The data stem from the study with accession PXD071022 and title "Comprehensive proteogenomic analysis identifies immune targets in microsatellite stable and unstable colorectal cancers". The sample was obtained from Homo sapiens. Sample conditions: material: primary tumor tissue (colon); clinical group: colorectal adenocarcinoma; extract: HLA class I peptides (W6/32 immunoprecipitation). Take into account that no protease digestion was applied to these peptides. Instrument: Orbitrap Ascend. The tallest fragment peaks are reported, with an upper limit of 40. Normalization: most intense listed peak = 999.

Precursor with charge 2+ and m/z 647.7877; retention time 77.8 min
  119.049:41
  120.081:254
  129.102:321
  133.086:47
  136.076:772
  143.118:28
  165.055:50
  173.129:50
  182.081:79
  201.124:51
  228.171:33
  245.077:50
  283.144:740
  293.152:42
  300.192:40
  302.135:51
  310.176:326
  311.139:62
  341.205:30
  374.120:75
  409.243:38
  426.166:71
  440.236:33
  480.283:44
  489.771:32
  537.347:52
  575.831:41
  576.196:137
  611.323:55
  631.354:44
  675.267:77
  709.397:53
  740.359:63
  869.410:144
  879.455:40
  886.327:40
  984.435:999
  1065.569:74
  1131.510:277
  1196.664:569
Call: YFDEEMAVKY
Confidence: high, 99%
Modifications: none | Calculated mass: 1293.5587 Da | Mass error: +1.6 ppm | Explained intensity: 69% | Backbone bonds with an ion: 9 of 9 | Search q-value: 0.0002 | Order not shown by the fragments: none
Interpreted peaks: 120.081 (imm F), 136.076 (imm Y), 182.081 (y1), 228.171 (internal VK), 245.077 (internal DE), 283.144 (a2), 293.152 (y2-NH3), 310.176 (y2), 311.139 (b2), 374.120 (internal DEE), 409.243 (y3), 426.166 (b3), 480.283 (y4), 611.323 (y5), 740.359 (y6), 869.410 (y7), 886.327 (b7), 984.435 (y8), 1131.510 (y9)